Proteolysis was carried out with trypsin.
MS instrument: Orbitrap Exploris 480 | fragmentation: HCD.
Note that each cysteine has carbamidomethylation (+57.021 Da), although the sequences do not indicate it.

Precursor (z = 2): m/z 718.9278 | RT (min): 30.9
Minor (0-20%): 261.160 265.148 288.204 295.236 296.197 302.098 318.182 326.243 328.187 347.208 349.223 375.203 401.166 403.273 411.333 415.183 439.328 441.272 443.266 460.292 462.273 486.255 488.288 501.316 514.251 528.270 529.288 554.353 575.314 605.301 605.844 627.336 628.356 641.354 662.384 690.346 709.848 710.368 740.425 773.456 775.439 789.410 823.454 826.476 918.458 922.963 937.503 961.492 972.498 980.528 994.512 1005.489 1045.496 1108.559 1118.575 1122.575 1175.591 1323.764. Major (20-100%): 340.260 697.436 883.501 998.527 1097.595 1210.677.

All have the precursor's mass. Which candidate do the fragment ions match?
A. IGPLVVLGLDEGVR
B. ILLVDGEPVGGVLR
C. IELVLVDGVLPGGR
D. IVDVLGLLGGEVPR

B. A count of matched b and y ions gives 2 for A, 16 for B, 2 for C and 3 for D.

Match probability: 0.99
Assignments:
288.20,y2
302.10,internal DGE
326.24,internal LLV
328.19,internal LVD
340.26,b3
349.22,y7^2+
401.17,internal VDGE
411.33,a4
439.33,b4
441.27,internal LLVD
501.32,y5
554.35,b5
605.84,y12^2+
662.38,y13^2+
697.44,y7
740.43,b7
826.48,y8
883.50,y9
998.53,y10
1097.60,y11
1210.68,y12
1323.76,y13
Further peaks fit a co-eluting peptide: FLGLSEVDADTLR (2+, m/z 718.37): b2 261.16, b3 318.18, y5 575.31, y6 690.35, y7 789.41, y8 918.46, y9 1005.49, y10 1118.58, y11 1175.59